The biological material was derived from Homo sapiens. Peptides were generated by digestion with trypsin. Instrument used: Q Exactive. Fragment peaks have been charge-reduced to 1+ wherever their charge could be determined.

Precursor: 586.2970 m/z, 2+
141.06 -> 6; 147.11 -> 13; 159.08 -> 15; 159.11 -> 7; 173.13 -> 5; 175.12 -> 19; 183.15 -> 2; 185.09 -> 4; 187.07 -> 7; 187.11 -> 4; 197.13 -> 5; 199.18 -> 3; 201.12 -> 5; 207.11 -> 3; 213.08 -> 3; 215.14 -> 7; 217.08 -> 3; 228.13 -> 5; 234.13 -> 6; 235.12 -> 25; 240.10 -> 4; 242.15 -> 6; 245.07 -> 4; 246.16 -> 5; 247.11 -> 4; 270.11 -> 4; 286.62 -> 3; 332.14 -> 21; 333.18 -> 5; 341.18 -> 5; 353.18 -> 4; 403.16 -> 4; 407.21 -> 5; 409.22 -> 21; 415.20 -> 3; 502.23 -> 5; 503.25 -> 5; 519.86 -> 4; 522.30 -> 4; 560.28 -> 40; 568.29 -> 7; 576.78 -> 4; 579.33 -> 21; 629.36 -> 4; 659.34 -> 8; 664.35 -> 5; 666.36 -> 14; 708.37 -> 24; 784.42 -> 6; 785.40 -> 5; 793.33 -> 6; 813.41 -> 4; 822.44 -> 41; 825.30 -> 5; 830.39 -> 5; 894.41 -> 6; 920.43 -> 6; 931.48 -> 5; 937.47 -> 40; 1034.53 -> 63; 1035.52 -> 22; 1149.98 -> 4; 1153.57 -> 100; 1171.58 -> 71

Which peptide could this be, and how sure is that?
* HPDGVASVSFR	firm

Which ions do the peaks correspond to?
- 175.12: y1 +R
- 409.22: y3 +SF
- 666.36: y6 +ASV
- 822.44: y8 +GV
- 937.47: y9 +D
- 1034.53: y10 +P
- 235.12: b2 +HP
- 920.43: y9-NH3
- 332.14: b3-H2O
- 228.13: internal GVA
- 270.11: internal PDG